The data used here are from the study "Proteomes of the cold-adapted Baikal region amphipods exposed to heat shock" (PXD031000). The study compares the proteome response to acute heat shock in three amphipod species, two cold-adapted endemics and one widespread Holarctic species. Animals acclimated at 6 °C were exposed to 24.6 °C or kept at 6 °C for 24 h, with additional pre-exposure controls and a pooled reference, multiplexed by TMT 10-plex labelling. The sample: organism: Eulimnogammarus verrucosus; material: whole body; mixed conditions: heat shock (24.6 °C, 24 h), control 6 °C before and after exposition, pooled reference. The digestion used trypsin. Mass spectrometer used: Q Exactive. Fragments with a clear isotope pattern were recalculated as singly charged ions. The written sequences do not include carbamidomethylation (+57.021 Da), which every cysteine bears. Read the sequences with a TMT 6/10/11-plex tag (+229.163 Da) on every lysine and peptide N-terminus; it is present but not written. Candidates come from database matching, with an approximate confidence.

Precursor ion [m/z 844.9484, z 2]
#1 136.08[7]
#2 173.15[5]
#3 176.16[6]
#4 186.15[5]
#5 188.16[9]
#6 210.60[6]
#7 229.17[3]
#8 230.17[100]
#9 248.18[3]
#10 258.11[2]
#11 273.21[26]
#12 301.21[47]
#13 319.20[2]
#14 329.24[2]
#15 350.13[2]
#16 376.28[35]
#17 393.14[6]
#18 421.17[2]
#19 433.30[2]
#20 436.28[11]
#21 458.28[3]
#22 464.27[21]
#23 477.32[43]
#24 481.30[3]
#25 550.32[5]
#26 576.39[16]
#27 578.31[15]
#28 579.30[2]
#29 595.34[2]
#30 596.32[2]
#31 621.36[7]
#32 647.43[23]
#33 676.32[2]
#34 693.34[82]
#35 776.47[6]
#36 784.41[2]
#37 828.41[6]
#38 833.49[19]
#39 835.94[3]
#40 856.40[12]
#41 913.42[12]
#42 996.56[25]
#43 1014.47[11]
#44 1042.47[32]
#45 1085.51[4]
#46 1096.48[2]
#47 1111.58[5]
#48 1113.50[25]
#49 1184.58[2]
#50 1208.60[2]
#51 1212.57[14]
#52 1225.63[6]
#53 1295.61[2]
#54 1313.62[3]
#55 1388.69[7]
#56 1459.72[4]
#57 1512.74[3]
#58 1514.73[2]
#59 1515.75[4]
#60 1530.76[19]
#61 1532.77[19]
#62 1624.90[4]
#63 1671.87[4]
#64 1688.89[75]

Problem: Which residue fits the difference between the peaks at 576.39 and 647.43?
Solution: The observed gap, 71.04, agrees with the residue mass of alanine (A), 71.04.

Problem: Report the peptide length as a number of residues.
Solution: 11 amino acid residues.

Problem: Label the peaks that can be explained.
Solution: 230.17 tag ion, 693.34 b4, 1688.89 parent, 301.21 b1, 477.32 y2, 376.28 y1, 1042.47 b7, 273.21 a1, 996.56 y7, 1113.50 b8, 647.43 y4, 464.27 b2, 833.49 y6, 576.39 y3, 578.31 b3, 1212.57 b9, 913.42 b6, 856.40 b5, 436.28 a2, 1014.47 a7, 1388.69 y10, 136.08 Imm-Y, 393.14 internal-YND, 828.41 a5, 1225.63 y9, 776.47 y5, 1111.58 y8, 550.32 a3, 1085.51 a8, 1313.62 b10, 835.94 parent-18^2, 1295.61 b10-18, 1184.58 a9, 258.11 internal-GEA, 676.32 b4-17, 1208.60 y9-17, 421.17 internal-YGEA, 350.13 internal-YGE, 1096.48 b8-17

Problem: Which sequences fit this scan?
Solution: AYNDYGEAVTK, probability 99%

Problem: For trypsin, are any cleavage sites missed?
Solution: Count: 0.

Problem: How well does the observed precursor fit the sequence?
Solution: That is an error of 0.0 ppm, since the calculated m/z is 844.9484.

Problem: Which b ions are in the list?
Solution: b1, b2, b3, b4, b5, b6, b7, b8, b9 and b10.